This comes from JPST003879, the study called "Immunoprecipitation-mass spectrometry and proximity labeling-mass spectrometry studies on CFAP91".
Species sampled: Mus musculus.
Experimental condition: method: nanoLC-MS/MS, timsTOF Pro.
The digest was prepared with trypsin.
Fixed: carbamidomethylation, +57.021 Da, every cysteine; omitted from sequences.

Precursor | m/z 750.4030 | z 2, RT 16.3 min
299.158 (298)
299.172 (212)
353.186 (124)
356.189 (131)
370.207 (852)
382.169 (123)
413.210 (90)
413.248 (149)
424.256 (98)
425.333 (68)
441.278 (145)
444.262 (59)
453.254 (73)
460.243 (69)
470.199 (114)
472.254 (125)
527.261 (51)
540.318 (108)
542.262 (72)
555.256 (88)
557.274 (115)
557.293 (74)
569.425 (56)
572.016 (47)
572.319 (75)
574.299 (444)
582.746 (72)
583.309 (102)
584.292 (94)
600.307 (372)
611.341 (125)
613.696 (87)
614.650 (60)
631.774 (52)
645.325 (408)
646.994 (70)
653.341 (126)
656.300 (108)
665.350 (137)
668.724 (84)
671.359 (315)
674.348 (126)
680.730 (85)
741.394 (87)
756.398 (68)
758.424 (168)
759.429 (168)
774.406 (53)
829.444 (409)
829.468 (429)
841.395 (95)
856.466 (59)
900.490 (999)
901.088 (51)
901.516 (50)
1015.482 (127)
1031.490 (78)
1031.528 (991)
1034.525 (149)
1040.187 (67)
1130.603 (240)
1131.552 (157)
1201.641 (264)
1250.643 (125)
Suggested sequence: GLQAVMAALANGEVR
Match probability: 99%
Modified residues: none
Calculated monoisotopic mass: 1498.7926 Da
Bonds covered: 10 of 14
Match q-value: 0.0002
Source protein: BBSome complex member BBS1 (Bbs1, Q3V3N7)
Measured neutral mass: 1498.791 Da
Order not fixed by the main ion series: G1-L2, G12-R15
Assignments:
299.172,b3
353.186,b4-NH3
370.207,b4
460.243,y4
557.274,y5-NH3
557.293,y11-NH3^2+
572.319,a6
574.299,y5
600.307,b6
645.325,y6
653.341,b7-H2O
665.350,y13^2+
671.359,b7
741.394,prec-H2O^2+
758.424,y7
829.444,y8
900.490,y9
1031.528,y10
1130.603,y11
1201.641,y12